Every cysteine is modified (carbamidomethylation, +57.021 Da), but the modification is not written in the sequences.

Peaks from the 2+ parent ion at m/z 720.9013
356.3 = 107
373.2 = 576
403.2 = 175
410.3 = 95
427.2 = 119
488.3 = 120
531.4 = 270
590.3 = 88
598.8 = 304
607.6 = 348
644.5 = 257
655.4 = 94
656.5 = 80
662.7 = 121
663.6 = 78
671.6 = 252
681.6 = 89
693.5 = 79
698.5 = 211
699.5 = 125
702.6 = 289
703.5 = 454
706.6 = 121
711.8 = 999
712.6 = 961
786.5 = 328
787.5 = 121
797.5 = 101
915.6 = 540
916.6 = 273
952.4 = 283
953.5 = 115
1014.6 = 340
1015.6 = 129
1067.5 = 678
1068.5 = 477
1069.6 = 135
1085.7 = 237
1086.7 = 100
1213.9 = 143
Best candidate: VQQAVEAAIKNNR, 99%
Formula: C60H105N21O20
Calculated monoisotopic mass: 1439.7845 Da
Explained intensity: 50%
Backbone bonds with an ion: 9 of 12
From protein: Ribonuclease J 1 (rnj1, Q99V09)
Protein positions: 238-250
Taxon: Staphylococcus aureus
Measured neutral mass: 1439.788 Da
Annotated peaks:
356.3 = 107 [b3]
373.2 = 576 [none]
403.2 = 175 [y3]
410.3 = 95 [b4-NH3]
427.2 = 119 [b4]
488.3 = 120 [none]
531.4 = 270 [y4]
590.3 = 88 [none]
598.8 = 304 [none]
607.6 = 348 [y11 2+]
644.5 = 257 [y5]
655.4 = 94 [b6]
656.5 = 80 [none]
662.7 = 121 [none]
663.6 = 78 [none]
671.6 = 252 [y12 2+]
681.6 = 89 [none]
693.5 = 79 [none]
698.5 = 211 [y6-NH3 or a7]
699.5 = 125 [none]
702.6 = 289 [none]
703.5 = 454 [none]
706.6 = 121 [none]
711.8 = 999 [prec-H2O 2+]
712.6 = 961 [none]
786.5 = 328 [y7]
787.5 = 121 [y7 isotope]
797.5 = 101 [b8]
915.6 = 540 [y8]
916.6 = 273 [y8 isotope]
952.4 = 283 [none]
953.5 = 115 [none]
1014.6 = 340 [y9]
1015.6 = 129 [y9 isotope]
1067.5 = 678 [none]
1068.5 = 477 [none]
1069.6 = 135 [none]
1085.7 = 237 [y10]
1086.7 = 100 [y10 isotope]
1213.9 = 143 [y11]

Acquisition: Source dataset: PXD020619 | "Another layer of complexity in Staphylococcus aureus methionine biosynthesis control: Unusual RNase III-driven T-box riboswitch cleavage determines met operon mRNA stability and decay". Sample species: Staphylococcus aureus subsp. aureus str. Newman. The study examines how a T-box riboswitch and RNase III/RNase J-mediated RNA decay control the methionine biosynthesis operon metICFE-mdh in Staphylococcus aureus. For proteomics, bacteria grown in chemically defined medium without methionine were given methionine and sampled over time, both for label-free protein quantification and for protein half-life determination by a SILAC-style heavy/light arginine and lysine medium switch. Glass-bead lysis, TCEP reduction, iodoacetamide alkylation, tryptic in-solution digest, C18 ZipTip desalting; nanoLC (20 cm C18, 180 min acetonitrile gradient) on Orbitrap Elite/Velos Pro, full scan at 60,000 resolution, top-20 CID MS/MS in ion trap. Conditions of this sample: strain: Newman; material: cells; medium: chemically defined medium without methionine; treatment: methionine addition after methionine deprivation; dose: 10 mM methionine; time: 240 min after methionine addition; method: Orbitrap Elite, label-free. Digest: trypsin. For these spectra the fragmentation method was CID. Expect fragment mass errors of up to 0.5 m/z.